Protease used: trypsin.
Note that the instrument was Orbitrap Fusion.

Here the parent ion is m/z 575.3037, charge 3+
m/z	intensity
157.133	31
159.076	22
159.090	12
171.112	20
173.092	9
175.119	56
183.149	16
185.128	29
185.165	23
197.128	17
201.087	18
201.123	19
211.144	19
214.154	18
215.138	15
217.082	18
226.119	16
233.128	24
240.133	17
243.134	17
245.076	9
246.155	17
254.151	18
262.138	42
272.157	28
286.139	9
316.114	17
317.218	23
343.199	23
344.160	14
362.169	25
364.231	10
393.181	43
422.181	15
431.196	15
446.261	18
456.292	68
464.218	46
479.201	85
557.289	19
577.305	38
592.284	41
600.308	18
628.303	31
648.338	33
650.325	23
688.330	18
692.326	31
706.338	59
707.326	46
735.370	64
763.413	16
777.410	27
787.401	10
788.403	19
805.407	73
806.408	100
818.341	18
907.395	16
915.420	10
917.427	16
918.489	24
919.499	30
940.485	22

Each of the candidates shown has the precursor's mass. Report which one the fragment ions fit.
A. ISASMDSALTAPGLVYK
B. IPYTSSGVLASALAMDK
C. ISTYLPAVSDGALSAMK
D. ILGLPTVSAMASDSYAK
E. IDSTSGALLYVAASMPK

Answer: B

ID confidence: 99%
Peak assignments: 262.138 y2, 393.181 y3, 464.218 y4, 577.305 y5, 648.338 y6, 735.370 y7, 806.408 y8, 919.499 y9, 211.144 b2, 706.338 b7, 805.407 b8, 918.489 b9, 788.403 y8-H2O, 688.330 b7-H2O, 787.401 b8-H2O, 183.149 a2, 777.410 a8, 343.199 internal-LASA, 344.160 internal-PYT-H2O, 362.169 internal-PYT, 431.196 internal-LAMD
Looks chimeric with: MDGSLIEAAEDLGC[Carbamidomethyl]SR (3+), giving 175.119 y1, 422.181 y3, 479.201 y4, 592.284 y5, 907.395 y8